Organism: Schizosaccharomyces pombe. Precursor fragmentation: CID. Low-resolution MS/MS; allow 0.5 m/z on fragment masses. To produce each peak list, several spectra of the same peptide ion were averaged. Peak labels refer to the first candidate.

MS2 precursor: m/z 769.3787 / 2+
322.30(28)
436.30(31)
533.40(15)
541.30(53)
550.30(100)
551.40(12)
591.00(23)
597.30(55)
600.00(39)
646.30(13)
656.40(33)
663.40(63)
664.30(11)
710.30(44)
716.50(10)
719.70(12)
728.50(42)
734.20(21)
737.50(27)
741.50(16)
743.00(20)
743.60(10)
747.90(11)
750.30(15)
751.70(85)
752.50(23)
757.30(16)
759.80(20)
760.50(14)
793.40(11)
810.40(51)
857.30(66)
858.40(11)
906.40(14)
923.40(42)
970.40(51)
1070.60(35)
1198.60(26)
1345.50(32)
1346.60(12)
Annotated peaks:
322.30	y2 or b3-H2O
436.30	y3
550.30	y4
551.40	y4 isotope
597.30	b5-H2O
600.00	y9++
646.30	y5-NH3
656.40	y10++
663.40	y5
664.30	y5 isotope
710.30	b6-H2O
728.50	b6
760.50	precursor-H2O++
793.40	y6-NH3
810.40	y6
906.40	y7-NH3
923.40	y7
1070.60	y8
1198.60	y9
Putative IDs: {"EPLQM[+15.9949]LM[+15.9949]INNFR": "very strong"}
Monoisotopic mass: 1536.7429 Da | Intensity explained: 55% | Bond coverage: 8 of 11 | Protein's organism: Schizosaccharomyces pombe